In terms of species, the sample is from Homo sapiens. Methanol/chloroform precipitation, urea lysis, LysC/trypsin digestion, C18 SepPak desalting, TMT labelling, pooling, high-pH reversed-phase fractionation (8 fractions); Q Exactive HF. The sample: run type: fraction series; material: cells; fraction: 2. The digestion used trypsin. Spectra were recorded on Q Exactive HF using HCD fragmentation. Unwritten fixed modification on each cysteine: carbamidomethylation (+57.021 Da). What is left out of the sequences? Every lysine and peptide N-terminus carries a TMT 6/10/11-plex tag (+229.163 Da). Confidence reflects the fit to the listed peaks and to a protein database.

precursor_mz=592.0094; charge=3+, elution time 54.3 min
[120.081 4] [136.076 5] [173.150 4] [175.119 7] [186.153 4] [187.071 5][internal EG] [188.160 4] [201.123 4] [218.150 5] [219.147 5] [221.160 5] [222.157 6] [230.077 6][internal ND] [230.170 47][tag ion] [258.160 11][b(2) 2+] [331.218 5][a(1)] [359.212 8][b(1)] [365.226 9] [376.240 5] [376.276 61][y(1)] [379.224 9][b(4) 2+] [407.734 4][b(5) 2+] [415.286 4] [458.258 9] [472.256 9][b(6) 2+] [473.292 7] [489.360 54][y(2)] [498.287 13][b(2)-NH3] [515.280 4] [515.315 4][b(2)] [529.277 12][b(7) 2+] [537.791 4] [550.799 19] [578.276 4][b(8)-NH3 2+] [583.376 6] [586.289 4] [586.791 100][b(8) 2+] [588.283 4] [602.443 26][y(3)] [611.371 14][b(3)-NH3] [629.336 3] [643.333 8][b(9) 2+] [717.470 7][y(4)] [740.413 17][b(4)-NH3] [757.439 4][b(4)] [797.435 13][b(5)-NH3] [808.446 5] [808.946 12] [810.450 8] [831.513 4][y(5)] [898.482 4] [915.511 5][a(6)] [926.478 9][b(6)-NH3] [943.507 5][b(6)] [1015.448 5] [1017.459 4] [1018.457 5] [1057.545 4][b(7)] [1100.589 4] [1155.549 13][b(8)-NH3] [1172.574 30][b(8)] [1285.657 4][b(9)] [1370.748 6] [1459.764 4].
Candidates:
1. ERLEGENDLLK (99%)
Elemental formula: C71[13C]8H134N18[15N]2O25; Calculated mass: 1773.0038 Da; Precursor mass error: +1.4 ppm; Backbone bonds with an ion: 9 of 10; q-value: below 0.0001; Protein: Calcium-binding and coiled-coil domain-containing protein 2 (CALCOCO2, Q13137); Protein positions: 329-339; Organism: Homo sapiens; Stretches of unproven order: L3-E4